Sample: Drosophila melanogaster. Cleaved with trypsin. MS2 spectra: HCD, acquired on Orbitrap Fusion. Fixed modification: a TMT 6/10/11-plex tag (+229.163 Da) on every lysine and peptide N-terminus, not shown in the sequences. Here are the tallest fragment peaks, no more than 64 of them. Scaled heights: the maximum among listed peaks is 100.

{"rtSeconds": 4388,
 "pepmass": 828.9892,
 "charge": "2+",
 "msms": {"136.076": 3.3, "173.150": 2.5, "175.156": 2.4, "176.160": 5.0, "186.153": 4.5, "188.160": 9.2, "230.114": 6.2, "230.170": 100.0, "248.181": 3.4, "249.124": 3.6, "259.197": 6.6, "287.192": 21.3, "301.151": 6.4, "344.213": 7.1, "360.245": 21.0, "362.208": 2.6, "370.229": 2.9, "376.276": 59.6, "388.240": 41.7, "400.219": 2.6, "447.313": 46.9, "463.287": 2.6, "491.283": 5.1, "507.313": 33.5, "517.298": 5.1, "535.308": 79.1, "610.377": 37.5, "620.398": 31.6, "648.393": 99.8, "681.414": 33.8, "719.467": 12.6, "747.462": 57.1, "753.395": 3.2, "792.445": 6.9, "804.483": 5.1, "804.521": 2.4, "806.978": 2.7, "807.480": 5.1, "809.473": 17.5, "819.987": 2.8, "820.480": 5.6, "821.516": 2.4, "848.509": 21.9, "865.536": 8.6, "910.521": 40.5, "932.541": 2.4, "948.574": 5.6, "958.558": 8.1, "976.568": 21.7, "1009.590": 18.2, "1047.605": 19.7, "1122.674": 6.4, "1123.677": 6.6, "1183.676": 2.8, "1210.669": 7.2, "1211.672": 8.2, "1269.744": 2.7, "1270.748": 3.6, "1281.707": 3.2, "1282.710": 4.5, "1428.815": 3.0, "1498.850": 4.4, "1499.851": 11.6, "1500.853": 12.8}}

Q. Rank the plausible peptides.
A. GTFLVTQAYAK
Estimated probability: 99%

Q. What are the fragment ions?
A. 376.276 [y1+], 447.313 [y2+], 610.377 [y3+], 681.414 [y4+], 809.473 [y5+], 910.521 [y6+], 1009.590 [y7+], 1122.674 [y8+], 1269.744 [y9+], 287.192 [b1+], 388.240 [b2+], 535.308 [b3+], 648.393 [b4+], 747.462 [b5+], 848.509 [b6+], 976.568 [b7+], 1047.605 [b8+], 1210.669 [b9+], 1281.707 [b10+], 792.445 [y5-NH3+], 370.229 [b2-H2O+], 517.298 [b3-H2O+], 958.558 [b7-H2O+], 259.197 [a1+], 360.245 [a2+], 507.313 [a3+], 620.398 [a4+], 719.467 [a5+], 948.574 [a7+], 819.987 [parent-H2O++], 820.480 [parent-NH3++], 230.114 [internal-TQ], 249.124 [internal-TF], 301.151 [internal-TQA], 362.208 [internal-TFL], 400.219 [internal-VTQA], 136.076 [imm Y], 230.170 [cleaved tag], 1123.677 [y8+ 13C], 1211.672 [b9+ 13C], 1270.748 [y9+ 13C], 1282.710 [b10+ 13C]

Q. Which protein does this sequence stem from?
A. CG3603-PA (CG3603, B4F631), residues 118 to 128; number of other genes with the same peptide: 1.

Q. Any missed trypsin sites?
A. The peptide contains none.

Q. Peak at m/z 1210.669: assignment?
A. m/z 1210.669 is assigned as b9+, that is, the first 9 residues (GTFLVTQAY), charge 1+.